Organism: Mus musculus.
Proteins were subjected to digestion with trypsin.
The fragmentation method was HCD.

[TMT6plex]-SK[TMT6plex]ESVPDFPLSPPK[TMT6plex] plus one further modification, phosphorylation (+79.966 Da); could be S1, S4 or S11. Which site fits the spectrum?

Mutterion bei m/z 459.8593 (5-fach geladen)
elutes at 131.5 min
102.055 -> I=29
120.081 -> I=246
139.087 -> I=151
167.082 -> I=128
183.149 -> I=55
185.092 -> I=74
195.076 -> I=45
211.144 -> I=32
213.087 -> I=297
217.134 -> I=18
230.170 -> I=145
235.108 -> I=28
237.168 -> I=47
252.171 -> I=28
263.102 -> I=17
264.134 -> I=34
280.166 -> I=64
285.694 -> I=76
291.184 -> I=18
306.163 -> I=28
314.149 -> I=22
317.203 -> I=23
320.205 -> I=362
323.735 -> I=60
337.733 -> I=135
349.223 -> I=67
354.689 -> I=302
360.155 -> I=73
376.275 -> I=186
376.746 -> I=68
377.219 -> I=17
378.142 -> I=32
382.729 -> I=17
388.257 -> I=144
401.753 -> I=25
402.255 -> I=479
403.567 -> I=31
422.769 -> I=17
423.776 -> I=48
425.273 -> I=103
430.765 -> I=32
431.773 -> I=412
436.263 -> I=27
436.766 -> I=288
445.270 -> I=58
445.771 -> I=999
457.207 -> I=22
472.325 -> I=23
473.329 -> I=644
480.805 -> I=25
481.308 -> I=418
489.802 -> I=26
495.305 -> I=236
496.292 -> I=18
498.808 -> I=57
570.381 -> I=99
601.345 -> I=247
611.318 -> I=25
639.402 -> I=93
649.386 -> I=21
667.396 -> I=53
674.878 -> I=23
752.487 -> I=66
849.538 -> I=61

The site that agrees with b4 2+ at 445.771, b5 2+ at 495.305 and b7 2+ at 601.345 is S11 and not S4. Checked against b3 2+ at 402.255, b4 2+ at 445.771 and b7 2+ at 601.345: S11 fits, no fit for S1. The modification resides on S11; written in full, [TMT6plex]-SK[TMT6plex]ESVPDFPLS[Phospho]PPK[TMT6plex].

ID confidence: high, 99%
Peak annotations:
- imm E, 102.055
- imm F, 120.081
- internal-PL-CO, 183.149
- internal-PD-CO, 185.092
- internal-PL, 211.144
- internal-PD, 213.087
- cleaved tag, 230.170
- internal-DF-CO, 235.108
- y2 2+, 237.168
- internal-DF, 263.102
- y3 2+, 285.694
- b1, 317.203
- y4-H3PO4 2+, 320.205
- b2 2+, 337.733
- internal-PDF, 360.155
- y1, 376.275
- y5-H3PO4 2+, 376.746
- internal-PLS[Phospho], 378.142
- b3 2+, 402.255
- y6-H3PO4 2+, 425.273
- b4-H2O 2+, 436.766
- b4 2+, 445.771
- internal-PDFP, 457.207
- y2, 473.329
- b5 2+, 495.305
- y7-H3PO4 2+, 498.808
- y3, 570.381
- b7 2+, 601.345
- y4-H3PO4, 639.402
- b8 2+, 674.878
- y5-H3PO4, 752.487
- y6-H3PO4, 849.538